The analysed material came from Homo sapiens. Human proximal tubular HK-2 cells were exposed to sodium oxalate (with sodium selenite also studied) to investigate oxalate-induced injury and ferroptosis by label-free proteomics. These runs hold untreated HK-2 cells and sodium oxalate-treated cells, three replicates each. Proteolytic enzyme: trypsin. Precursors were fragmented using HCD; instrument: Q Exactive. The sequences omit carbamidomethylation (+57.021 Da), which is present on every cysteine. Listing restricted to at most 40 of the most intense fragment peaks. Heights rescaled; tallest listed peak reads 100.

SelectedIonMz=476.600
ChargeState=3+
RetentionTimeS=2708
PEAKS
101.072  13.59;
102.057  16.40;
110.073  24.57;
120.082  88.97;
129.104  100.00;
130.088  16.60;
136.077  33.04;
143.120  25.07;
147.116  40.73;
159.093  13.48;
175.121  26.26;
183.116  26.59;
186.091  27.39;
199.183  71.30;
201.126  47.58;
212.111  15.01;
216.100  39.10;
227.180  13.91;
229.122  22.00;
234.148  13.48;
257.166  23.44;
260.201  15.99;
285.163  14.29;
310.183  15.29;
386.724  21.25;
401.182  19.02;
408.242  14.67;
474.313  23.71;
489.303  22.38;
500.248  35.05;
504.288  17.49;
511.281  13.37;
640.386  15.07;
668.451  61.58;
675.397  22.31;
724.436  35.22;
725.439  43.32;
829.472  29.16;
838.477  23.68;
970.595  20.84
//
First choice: SQANVVGPWIQTK
Assignment confidence: confident
Modified residues: none
Formula: C64H102N18O19
Calculated mass: 1426.7569 Da
Share of listed intensity explained: 32%
From protein: Alpha-actinin-4 (ACTN4, O43707)
Protein positions: 656-668
Organism: Homo sapiens
Specificity: one end was not made by the enzyme
Peak assignments:
147.116	y1
489.303	y4
675.397	y5
386.724	y6++
829.472	y7
216.100	b2
401.182	b4
500.248	b5
129.104	y1-H2O
130.088	y1-NH3
101.072	imm(Q)
159.093	imm(W)